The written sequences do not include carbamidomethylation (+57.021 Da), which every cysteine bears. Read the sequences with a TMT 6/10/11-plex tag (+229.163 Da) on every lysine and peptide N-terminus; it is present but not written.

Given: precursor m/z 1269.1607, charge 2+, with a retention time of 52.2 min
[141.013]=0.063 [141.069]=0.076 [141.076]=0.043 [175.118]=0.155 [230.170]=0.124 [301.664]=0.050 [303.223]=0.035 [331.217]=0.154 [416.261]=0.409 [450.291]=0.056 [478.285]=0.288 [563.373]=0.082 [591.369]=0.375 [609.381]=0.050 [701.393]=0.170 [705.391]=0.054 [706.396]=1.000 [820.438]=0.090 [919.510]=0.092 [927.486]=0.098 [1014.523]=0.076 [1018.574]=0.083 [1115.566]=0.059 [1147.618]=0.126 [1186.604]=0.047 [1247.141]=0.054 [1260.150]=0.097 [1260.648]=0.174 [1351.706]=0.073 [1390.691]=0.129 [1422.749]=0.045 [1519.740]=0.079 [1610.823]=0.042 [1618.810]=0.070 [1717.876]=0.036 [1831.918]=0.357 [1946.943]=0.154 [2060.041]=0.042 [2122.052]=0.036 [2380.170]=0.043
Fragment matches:
175.118,y1 +R
416.261,y3 +QL
701.393,y6 +GID
927.486,y8 +PE
1014.523,y9 +S
1115.566,y10 +T
1186.604,y11 +A
1390.691,y13 +GF
1519.740,y14 +E
1618.810,y15 +V
1717.876,y16 +V
1831.918,y17 +N
1946.943,y18 +N(deam)
2060.041,y19 +I
331.217,b1 +T
478.285,b2 +F
591.369,b3 +I
706.396,b4 +N(deam)
820.438,b5 +N
919.510,b6 +V
1018.574,b7 +V
1147.618,b8 +E
1351.706,b10 +GF
1422.749,b11 +A
1610.823,b13 +TS
2122.052,b18
303.223,a1
450.291,a2
563.373,a3
1260.150,prec-H2O++
1260.648,prec-NH3++
230.170,whole tag
Matches: {"TFIN(deam)NVVEGFATSPEGIDQLR": 0.99}
Mods: deamidation on N4
Explained intensity: 92%
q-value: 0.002
From protein: Phosphoenolpyruvate synthase (DQK91_06945, A0A6P1ZK04)
Location: 150-170
Organism: Oceanidesulfovibrio marinus
Observed mass: 2536.307 Da

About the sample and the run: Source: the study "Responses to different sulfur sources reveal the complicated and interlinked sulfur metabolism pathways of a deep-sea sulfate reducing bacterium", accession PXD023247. The sample derives from Oceanidesulfovibrio marinus. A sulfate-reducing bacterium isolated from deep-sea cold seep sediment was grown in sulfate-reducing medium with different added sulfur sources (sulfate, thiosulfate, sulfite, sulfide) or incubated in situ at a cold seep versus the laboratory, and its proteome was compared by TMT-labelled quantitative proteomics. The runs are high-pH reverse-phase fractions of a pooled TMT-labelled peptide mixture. Sample details: run type: fraction series; strain: CS1; material: cells. Digestion protease: trypsin. Fragmentation: HCD; instrument: Q Exactive Plus.